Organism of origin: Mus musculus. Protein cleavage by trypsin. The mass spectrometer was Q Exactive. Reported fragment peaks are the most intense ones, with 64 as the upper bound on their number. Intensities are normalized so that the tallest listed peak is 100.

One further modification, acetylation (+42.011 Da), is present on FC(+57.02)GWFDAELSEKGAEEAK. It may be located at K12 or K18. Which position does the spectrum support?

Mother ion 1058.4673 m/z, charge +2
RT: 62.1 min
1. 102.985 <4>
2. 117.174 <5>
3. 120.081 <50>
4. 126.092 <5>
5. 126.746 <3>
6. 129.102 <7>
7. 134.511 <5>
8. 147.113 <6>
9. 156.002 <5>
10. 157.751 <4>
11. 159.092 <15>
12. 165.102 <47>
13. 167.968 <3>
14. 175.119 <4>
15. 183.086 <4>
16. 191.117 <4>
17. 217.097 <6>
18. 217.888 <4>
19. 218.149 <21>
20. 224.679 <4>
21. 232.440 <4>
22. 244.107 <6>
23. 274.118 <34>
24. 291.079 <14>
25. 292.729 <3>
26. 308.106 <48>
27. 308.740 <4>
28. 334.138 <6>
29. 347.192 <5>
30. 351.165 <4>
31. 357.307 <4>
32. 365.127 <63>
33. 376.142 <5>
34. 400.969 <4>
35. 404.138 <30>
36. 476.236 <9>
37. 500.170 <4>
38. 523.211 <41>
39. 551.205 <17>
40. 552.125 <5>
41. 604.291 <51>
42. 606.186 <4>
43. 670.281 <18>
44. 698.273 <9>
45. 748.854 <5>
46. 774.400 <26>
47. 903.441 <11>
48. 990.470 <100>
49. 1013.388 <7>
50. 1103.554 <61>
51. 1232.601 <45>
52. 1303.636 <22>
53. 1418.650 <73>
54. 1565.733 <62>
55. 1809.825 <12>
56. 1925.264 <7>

The modified residue is K12: FC(+57.02)GWFDAELSEK(+42.01)GAEEAK. The site that agrees with y2 at 218.149, y4 at 476.236 and y6 at 604.291 is K12 and not K18.

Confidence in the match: 0.99
Fragment assignments:
* 147.113 = y1
* 218.149 = y2
* 347.192 = y3
* 476.236 = y4
* 604.291 = y6
* 774.400 = y7
* 903.441 = y8
* 990.470 = y9
* 1103.554 = y10
* 1232.601 = y11
* 1303.636 = y12
* 1418.650 = y13
* 1565.733 = y14
* 308.106 = b2
* 365.127 = b3
* 551.205 = b4
* 698.273 = b5
* 1013.388 = b8
* 129.102 = y1-H2O
* 523.211 = a4
* 670.281 = a5
* 244.107 = internal GW
* 334.138 = internal FDA
* 404.138 = internal C(+57.02)GW
* 120.081 = F immonium
* 126.092 = K(ac)-NH3 immonium
* 159.092 = W immonium